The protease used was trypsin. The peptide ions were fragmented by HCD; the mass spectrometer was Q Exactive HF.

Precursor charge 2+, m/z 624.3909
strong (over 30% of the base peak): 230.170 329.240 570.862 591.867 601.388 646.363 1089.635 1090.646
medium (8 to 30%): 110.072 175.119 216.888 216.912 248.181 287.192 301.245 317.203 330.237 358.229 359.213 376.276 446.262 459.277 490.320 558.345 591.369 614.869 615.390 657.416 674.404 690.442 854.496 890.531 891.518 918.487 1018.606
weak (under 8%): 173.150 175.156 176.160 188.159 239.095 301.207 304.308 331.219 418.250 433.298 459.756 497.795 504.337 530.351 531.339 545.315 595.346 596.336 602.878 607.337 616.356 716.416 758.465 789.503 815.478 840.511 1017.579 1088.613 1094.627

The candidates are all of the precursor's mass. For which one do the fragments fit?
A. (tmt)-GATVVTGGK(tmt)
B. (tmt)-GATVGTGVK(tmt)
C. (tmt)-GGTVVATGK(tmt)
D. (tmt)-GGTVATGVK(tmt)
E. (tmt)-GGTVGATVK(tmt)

Best fit: A

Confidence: secure
Peak annotations:
- 230.170: cleaved tag
- 376.276: y1
- 591.369: y4
- 854.496: b8-H2O
- 558.345: b4
- 690.442: y5
- 657.416: b5
- 615.390: parent-H2O++
- 459.277: b3
- 490.320: y3
- 358.229: b2
- 287.192: b1
- 330.237: a2
- 789.503: y6
- 758.465: b6
- 433.298: y2
- 530.351: a4
- 815.478: b7
Apparently also in the isolation window: (tmt)-STLDPQK(tmt), charge 2, m/z 623.87; its peaks: b2 418.250, y2 504.337, b3 531.339, y3 601.388, b4 646.363, y4 716.416